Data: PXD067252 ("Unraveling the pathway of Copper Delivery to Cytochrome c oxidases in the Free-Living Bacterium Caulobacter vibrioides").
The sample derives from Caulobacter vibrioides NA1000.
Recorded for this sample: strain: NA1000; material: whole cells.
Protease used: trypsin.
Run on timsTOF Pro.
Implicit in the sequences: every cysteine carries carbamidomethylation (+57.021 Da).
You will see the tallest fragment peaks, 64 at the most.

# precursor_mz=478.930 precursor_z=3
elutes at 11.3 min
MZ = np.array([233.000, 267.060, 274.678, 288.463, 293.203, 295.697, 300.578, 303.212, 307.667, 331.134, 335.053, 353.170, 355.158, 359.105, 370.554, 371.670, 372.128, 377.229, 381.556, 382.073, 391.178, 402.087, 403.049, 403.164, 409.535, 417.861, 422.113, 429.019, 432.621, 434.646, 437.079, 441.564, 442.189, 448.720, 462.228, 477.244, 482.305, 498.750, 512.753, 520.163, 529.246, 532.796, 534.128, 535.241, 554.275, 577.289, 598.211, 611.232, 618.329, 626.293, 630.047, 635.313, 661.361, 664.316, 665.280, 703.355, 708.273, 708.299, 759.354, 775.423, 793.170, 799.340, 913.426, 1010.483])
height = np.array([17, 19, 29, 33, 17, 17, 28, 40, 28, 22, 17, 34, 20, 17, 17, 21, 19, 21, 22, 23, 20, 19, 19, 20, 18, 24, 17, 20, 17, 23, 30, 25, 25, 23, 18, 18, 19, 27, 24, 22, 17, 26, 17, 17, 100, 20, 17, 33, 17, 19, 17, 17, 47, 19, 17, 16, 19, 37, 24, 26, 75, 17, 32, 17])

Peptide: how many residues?
Residues: 13.

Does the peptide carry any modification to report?
No, nothing to report.

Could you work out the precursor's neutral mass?
By the relation M = (m/z − 1.00728) × 3, M is 1433.768 Da.

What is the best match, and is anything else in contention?
AKKPPPGPEDDKR - 0.99

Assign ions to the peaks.
y2 at 303.212, y6 at 759.354, y8 at 913.426, y9 at 1010.483, y10(2+) at 554.275, y11(2+) at 618.329, y6-17(2+) at 371.670, y7-17 at 799.340

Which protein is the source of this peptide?
MuttS related protein (CCNA_03855, A0A0H3CCN6), residues 2 to 14.